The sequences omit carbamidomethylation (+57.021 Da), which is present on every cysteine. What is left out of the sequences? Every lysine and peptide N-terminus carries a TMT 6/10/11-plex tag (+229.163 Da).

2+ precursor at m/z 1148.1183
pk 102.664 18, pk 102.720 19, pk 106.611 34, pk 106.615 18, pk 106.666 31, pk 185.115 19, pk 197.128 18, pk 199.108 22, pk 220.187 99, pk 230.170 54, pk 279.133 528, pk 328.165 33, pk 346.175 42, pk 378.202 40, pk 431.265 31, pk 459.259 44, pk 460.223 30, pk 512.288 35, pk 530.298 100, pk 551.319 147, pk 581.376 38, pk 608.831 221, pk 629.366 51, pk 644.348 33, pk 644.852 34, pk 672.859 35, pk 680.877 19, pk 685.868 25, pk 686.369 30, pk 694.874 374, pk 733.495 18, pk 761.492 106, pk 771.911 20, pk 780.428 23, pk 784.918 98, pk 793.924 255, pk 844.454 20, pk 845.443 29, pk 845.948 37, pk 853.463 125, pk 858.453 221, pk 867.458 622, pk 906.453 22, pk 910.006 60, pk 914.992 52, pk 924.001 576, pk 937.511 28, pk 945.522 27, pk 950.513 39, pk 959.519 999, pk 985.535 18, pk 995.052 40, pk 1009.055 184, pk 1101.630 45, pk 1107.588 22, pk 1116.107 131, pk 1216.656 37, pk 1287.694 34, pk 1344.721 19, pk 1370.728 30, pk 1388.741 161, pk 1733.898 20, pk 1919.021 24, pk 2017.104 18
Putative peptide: SSKPQDDATPTFIAVPY [confident, 99%]
Share of listed intensity explained: 78%
Termini: one end was not made by the enzyme
Order not shown by the fragments: S1-K3, P4-D6, P10-T11, P16-Y17
Annotated peaks:
pk 102.664 18 = ?, pk 102.720 19 = ?, pk 106.611 34 = ?, pk 106.615 18 = ?, pk 106.666 31 = ?, pk 185.115 19 = ?, pk 197.128 18 = internal VP, pk 199.108 22 = internal TP, pk 220.187 99 = ?, pk 230.170 54 = intact tag, pk 279.133 528 = y2, pk 328.165 33 = internal PTF-H2O, pk 346.175 42 = internal PTF, pk 378.202 40 = y3, pk 431.265 31 = internal FIAV, pk 459.259 44 = internal PTFI, pk 460.223 30 = ?, pk 512.288 35 = ?, pk 530.298 100 = internal PTFIA, pk 551.319 147 = ?, pk 581.376 38 = ?, pk 608.831 221 = ?, pk 629.366 51 = internal PTFIAV, pk 644.348 33 = b8^2+, pk 644.852 34 = b8^2+ M+1, pk 672.859 35 = ?, pk 680.877 19 = ?, pk 685.868 25 = b9-H2O^2+, pk 686.369 30 = b9-H2O^2+ M+1, pk 694.874 374 = b9^2+, pk 733.495 18 = a3, pk 761.492 106 = b3, pk 771.911 20 = ?, pk 780.428 23 = ?, pk 784.918 98 = b11-H2O^2+, pk 793.924 255 = b11^2+, pk 844.454 20 = ?, pk 845.443 29 = ?, pk 845.948 37 = ?, pk 853.463 125 = ?, pk 858.453 221 = b12-H2O^2+, pk 867.458 622 = b12^2+, pk 906.453 22 = ?, pk 910.006 60 = ?, pk 914.992 52 = b13-H2O^2+, pk 924.001 576 = b13^2+, pk 937.511 28 = ?, pk 945.522 27 = ?, pk 950.513 39 = b14-H2O^2+, pk 959.519 999 = b14^2+, pk 985.535 18 = ?, pk 995.052 40 = ?, pk 1009.055 184 = b15^2+, pk 1101.630 45 = b6, pk 1107.588 22 = ?, pk 1116.107 131 = ?, pk 1216.656 37 = b7, pk 1287.694 34 = b8, pk 1344.721 19 = ?, pk 1370.728 30 = b9-H2O, pk 1388.741 161 = b9, pk 1733.898 20 = b12, pk 1919.021 24 = ?, pk 2017.104 18 = b15

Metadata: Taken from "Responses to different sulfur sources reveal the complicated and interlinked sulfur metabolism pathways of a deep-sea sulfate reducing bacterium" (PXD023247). Species sampled: Oceanidesulfovibrio marinus. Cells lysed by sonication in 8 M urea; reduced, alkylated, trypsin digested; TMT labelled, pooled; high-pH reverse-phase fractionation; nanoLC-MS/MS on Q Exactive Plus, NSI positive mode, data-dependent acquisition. Recorded for this sample: run type: fraction series; strain: CS1; material: cells. Proteolysis: trypsin. Precursors were fragmented using HCD; instrument: Q Exactive Plus.